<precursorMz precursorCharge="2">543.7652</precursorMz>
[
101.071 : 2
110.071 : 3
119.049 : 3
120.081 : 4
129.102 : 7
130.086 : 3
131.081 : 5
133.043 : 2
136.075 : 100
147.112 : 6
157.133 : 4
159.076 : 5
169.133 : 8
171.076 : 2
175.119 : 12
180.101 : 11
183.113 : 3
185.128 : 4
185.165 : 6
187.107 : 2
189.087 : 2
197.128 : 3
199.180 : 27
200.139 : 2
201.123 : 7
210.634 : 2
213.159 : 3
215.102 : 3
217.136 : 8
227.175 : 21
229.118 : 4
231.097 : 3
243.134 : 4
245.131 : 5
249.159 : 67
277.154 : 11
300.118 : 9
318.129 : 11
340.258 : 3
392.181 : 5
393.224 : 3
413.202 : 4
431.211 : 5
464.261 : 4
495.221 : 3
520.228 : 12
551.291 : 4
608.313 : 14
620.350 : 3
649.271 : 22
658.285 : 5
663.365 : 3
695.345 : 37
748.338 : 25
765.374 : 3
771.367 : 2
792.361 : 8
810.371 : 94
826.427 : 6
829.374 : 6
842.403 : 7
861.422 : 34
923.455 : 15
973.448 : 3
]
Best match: YLDSGSAFAR (very strong, 99%)
Modified residues: none; Molecular formula: C48H71N13O16; Error: +1.5 ppm; Backbone bonds with an ion: 8 of 9; Source protein: Cullin-associated NEDD8-dissociated protein 1-like isoform X1 (LOC116298808, A0A6P8I7D8); Neutral mass: 1085.516 Da; Order not shown by the fragments: F8-A9
Identified fragments: 120.081 imm F, 131.081 internal SA-CO, 136.075 imm Y, 159.076 internal SA, 175.119 y1, 201.123 internal LD-CO, 229.118 internal LD, 249.159 a2, 277.154 b2, 392.181 b3, 393.224 y3, 464.261 y4, 551.291 y5, 608.313 y6, 695.345 y7, 792.361 y8-H2O, 810.371 y8, 923.455 y9
Another precursor seems to contribute: LIIVEGC(cam)QR (2+), giving 227.175 b2, 340.258 b3, 520.228 y4, 649.271 y5, 748.338 y6, 861.422 y7

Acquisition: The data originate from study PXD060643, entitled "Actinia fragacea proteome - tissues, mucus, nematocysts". This sample is of Actinia fragacea origin. Conditions of this sample: material: nematocysts; extract: SDT buffer protein extract, trypsin digest. Digestion: trypsin. Data acquired on Q Exactive HF.